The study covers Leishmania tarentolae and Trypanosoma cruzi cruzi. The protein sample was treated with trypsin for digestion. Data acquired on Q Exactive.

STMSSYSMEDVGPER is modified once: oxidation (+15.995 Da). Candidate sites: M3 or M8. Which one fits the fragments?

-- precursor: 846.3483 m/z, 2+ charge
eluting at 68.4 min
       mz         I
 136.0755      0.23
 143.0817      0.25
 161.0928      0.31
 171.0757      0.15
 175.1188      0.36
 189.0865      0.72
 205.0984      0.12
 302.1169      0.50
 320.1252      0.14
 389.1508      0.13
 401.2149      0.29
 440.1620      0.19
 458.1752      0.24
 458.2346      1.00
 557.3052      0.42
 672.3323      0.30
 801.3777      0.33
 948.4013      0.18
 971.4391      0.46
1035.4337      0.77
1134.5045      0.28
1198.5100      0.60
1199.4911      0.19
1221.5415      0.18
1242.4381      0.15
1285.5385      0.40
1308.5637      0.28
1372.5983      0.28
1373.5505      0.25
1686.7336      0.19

The site of modification is M8; the peptide is STMSSYSM[Oxidation]EDVGPER. For y9 at 1035.4337, y10 at 1198.5100 and y11 at 1285.5385, M8 gives a match and placement on M3 gives none.

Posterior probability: 99%
Fragment ions:
imm Y	136.0755
a2	161.0928
b2-H2O	171.0757
y1	175.1188
b2	189.0865
b3-H2O	302.1169
b3	320.1252
b4-H2O	389.1508
y3	401.2149
y4	458.2346
y5	557.3052
y6	672.3323
y7	801.3777
y8	948.4013
y9-CH4SO	971.4391
y9	1035.4337
y10-CH4SO	1134.5045
y10	1198.5100
y11-CH4SO	1221.5415
y11	1285.5385
y12-CH4SO	1308.5637